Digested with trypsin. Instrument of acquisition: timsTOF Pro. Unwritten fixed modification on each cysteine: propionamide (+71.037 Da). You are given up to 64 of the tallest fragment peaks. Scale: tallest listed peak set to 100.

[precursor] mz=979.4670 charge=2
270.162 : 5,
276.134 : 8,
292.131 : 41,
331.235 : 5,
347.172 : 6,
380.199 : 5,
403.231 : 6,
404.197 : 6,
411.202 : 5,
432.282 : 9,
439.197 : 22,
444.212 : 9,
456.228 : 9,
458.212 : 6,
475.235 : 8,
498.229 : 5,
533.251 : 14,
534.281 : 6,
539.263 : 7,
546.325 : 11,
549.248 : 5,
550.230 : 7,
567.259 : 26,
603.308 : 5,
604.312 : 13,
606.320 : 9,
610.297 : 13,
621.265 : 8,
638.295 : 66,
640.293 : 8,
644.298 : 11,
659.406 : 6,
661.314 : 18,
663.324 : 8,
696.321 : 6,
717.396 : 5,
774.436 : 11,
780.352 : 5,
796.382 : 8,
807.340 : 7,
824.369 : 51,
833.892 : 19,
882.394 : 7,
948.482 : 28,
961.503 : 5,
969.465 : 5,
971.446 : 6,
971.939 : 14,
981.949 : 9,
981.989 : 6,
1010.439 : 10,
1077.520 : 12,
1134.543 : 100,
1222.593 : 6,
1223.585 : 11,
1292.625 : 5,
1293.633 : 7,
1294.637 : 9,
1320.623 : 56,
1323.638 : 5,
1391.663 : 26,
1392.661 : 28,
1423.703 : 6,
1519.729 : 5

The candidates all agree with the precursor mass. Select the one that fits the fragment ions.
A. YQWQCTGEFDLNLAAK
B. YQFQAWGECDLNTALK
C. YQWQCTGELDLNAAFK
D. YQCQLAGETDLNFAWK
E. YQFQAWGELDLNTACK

Which one? B, YQFQAWGECDLNTALK.

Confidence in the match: near certain
Marked peaks: {"y3": 331.235, "y4": 432.282, "y5": 546.325, "y6": 659.406, "y7": 774.436, "y8": 948.482, "y9": 1077.520, "y9++": 539.263, "y10": 1134.543, "y11": 1320.623, "y12": 1391.663, "y13": 1519.729, "y14++": 833.892, "b2": 292.131, "b3": 439.197, "b4": 567.259, "b5": 638.295, "b6": 824.369, "b8": 1010.439, "b4-H2O": 549.248, "b4-NH3": 550.230, "b5-NH3": 621.265, "b6-NH3": 807.340, "a3": 411.202, "a5": 610.297, "a6": 796.382, "int. QF": 276.134, "int. FQA": 347.172, "int. DLNT": 444.212, "int. FQAW": 533.251, "y12 isotope": 1392.661}